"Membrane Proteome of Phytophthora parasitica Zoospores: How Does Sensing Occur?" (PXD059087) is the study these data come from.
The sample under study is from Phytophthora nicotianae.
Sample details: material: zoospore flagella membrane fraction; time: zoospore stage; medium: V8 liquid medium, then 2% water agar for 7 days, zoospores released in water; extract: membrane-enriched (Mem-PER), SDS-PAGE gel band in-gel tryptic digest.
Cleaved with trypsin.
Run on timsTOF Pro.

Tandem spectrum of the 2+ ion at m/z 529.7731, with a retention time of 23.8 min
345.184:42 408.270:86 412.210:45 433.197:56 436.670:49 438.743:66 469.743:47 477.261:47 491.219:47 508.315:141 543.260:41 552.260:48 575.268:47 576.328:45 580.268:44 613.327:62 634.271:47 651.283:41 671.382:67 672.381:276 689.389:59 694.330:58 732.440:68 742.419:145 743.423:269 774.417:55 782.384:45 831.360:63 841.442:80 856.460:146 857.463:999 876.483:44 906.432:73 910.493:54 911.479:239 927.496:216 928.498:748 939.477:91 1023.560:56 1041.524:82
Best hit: MANAYTFIK
Est. probability: 99%
Modifications: none
Chemical formula: C49H75N11O13S
Intensity explained: 15%
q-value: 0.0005
Precursor neutral mass: 1057.532 Da
Identified fragments:
y4: 508.315
y5: 671.382
y6: 742.419
y7: 856.460
y8: 927.496
b6-H2O: 634.271